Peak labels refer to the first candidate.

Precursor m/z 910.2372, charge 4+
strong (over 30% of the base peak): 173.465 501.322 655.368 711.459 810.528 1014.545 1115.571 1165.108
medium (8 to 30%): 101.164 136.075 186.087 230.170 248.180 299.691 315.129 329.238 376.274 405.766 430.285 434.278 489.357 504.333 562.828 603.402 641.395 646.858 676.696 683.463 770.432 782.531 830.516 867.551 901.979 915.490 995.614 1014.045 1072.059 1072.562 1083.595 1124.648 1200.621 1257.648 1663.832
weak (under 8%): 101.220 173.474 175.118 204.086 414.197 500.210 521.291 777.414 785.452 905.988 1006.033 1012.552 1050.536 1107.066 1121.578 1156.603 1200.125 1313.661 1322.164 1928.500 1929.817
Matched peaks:
y1 +K[+229.1629] 376.27
y2 +Q 504.33
y3 +H 641.40
y4 +E 770.43
y6 +LE 1012.55
y7 +A 1083.60
y9 2+ +K[+229.1629]E 785.45
y11 2+ +ME 915.49
y13 2+ +PT 1014.55
y13 3+ 676.70
y14 2+ +D 1072.06
y15 2+ +S 1115.57
y16 2+ +V 1165.11
y17 2+ +A 1200.62
y18 2+ +N 1257.65
y19 2+ +E 1322.16
b1 +[+229.1629]-V 329.24
b2 +T 430.29
b3 +A 501.32
b5 +PL 711.46
b6 +V 810.53
b7 +G 867.55
b8 +Q 995.61
b9 +E 1124.65
y13-NH3 2+ 1006.03
y15-NH3 2+ 1107.07
y16-NH3 2+ 1156.60
y19-NH3 2+ 1313.66
a5 683.46
a6 782.53
parent-NH3 4+ 905.99
GQ internal 186.09
GQE internal 315.13
VGQE internal 414.20
whole tag 230.17
y14 2+ isotope 1072.56
Suggested sequence: [+229.1629]-VTAPLVGQENAVSDPTMEK[+229.1629]EALEEHQK[+229.1629], firm, 99%
Modifications: a TMT 6/10/11-plex tag on the N-terminus, a TMT 6/10/11-plex tag on K19 and a TMT 6/10/11-plex tag on K27
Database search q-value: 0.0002
Protein's organism: Chaetomium thermophilum
Residues whose order the peaks leave open: P4-L5, P15-T16, M17-E18, K19-E20, L22-E23

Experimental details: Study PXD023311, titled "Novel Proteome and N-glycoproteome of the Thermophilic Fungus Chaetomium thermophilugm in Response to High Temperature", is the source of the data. Sample: Thermochaetoides thermophila. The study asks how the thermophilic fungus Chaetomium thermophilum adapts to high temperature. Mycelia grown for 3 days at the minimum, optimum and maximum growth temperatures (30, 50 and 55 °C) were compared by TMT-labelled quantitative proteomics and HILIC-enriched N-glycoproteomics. Peptides were produced with trypsin as the protease. The fragmentation method was HCD, and the measurements were made on Q Exactive Plus.